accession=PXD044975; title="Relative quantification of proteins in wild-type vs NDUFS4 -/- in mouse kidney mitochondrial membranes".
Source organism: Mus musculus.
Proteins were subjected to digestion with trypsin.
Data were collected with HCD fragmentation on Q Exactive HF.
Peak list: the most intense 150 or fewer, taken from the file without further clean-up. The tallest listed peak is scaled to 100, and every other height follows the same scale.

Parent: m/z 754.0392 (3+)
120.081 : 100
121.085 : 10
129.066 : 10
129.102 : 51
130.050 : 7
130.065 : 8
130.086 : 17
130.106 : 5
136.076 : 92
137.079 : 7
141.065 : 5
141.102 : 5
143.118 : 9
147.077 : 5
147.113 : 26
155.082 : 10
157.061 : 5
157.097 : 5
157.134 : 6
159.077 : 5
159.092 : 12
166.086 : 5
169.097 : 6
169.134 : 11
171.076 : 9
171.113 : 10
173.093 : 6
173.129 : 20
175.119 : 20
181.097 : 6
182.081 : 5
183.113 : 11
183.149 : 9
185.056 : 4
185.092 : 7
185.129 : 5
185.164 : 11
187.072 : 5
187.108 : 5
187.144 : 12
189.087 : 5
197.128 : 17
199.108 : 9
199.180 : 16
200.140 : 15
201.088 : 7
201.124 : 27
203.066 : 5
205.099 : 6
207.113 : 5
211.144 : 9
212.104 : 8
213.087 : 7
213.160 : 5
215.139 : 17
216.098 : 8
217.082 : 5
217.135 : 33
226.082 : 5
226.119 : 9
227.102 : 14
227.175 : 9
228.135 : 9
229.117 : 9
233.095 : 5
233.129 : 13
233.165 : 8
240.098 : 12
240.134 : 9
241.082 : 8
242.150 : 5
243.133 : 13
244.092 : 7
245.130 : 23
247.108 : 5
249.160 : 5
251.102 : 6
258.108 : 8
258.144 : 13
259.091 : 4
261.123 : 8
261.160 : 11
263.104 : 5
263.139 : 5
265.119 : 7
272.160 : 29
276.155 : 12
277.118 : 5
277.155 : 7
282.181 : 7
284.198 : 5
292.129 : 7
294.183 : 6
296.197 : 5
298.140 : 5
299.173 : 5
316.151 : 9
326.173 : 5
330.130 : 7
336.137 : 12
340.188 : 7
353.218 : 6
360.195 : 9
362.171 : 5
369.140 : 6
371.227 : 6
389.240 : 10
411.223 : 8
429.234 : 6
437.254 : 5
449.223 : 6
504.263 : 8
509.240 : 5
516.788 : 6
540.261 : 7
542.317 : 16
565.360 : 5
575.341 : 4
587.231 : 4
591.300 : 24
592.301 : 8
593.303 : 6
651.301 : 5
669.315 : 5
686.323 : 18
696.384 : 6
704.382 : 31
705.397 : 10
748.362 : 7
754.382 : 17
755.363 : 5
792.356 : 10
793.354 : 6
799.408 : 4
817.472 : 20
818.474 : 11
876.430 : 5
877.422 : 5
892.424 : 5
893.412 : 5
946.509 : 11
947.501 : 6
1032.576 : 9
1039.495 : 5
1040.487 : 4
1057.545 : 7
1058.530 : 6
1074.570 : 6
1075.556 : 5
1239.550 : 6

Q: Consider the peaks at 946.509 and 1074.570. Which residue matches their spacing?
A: Difference 128.061, in line with glutamine (Q) (residue mass 128.059).

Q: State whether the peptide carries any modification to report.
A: None to report.

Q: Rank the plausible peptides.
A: FPYTKEEYQQEILSDIEK [0.99]

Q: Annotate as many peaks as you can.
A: 120.081 = F immonium | 121.085 = F immonium iso1 | 129.102 = y1-H2O | 130.086 = y1-NH3 | 136.076 = Y immonium | 137.079 = Y immonium iso1 | 147.113 = y1 | 217.135 = a2 | 245.130 = b2 | 258.144 = y2-H2O | 276.155 = y2 | 298.140 = int(LSD-H2O) | 316.151 = int(LSD) | 362.171 = int(PYT) | 371.227 = y3-H2O | 389.240 = y3 | 429.234 = int(ILSD) | 504.263 = y4 | 509.240 = b4 | 591.300 = y5 | 592.301 = y5 iso1 | 593.303 = y5 iso2 | 704.382 = y6 | 748.362 = precursor-NH3(3+) | 817.472 = y7 | 818.474 = y7 iso1 | 876.430 = y14(2+) | 877.422 = b7-H2O | 946.509 = y8 | 1057.545 = y9-NH3 | 1074.570 = y9

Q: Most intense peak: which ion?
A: m/z 120.081 = F immonium; the immonium ion of phenylalanine.